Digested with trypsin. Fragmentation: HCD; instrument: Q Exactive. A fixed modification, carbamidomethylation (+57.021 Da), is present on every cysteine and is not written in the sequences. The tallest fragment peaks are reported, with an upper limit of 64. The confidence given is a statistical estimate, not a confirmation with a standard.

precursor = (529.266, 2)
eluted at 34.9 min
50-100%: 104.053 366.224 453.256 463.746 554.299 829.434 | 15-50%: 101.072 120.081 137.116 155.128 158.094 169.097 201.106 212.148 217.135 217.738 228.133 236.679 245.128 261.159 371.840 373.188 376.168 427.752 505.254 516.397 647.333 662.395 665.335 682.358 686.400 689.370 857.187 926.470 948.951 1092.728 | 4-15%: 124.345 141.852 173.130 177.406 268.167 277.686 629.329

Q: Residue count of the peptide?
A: 10 residues long.

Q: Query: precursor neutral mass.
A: Computed: 1056.517 Da. Method: (m/z − 1.00728) × 2.

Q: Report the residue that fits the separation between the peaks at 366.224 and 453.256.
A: The difference is 87.032, which corresponds to serine (S), residue mass 87.032.

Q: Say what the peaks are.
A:
* 155.128 = y1 +K[Label:13C(6)15N(2)]
* 212.148 = y2 +G
* 366.224 = y4 +PG
* 453.256 = y5 +S
* 554.299 = y6 +T
* 682.358 = y7 +Q
* 829.434 = y8 +F
* 926.470 = y9 +P
* 463.746 = y9++
* 376.168 = b3 +MPF
* 137.116 = y1-H2O
* 665.335 = y7-NH3
* 201.106 = a2
* 217.135 = internal-PF-CO
* 245.128 = internal-PF
* 373.188 = internal-PFQ
* 101.072 = Imm-Q
* 104.053 = Imm-M
* 120.081 = Imm-F

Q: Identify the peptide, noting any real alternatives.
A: MPFQTSPGGK[Label:13C(6)15N(2)] - 0.99

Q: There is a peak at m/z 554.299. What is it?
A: m/z 554.299: y6, the last 6 residues (TSPGGK), charge 1+.

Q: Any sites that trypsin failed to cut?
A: None were missed.